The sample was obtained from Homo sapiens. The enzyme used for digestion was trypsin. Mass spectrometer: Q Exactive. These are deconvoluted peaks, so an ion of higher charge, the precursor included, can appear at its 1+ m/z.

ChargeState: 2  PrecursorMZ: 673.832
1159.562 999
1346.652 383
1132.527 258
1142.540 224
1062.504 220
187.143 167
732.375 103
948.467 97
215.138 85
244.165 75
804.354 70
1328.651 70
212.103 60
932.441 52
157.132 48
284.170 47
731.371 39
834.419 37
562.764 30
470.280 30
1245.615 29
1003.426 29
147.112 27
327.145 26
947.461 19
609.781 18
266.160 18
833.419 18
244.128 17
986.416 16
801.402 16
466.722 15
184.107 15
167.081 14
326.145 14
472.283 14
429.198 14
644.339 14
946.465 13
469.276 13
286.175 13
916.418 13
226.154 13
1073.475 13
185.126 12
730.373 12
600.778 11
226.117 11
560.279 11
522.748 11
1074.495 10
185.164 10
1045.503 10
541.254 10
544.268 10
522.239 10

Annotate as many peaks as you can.
147.112 is y1 +K, 284.170 is y2 +H, 560.279 is y4 +FE, 804.354 is y6 +DE, 932.441 is y7 +K, 466.722 is y7 2+, 1132.527 is y9 +AE, 1245.615 is y10 +L, 215.138 is b2 +TL, 286.175 is b3 +A, 600.778 is b10 2+, 266.160 is y2-H2O, 522.239 is y8-H2O 2+, 187.143 is a2, 1346.652 is precursor

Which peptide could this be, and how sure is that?
TLAEKDEFEHK, probability 99%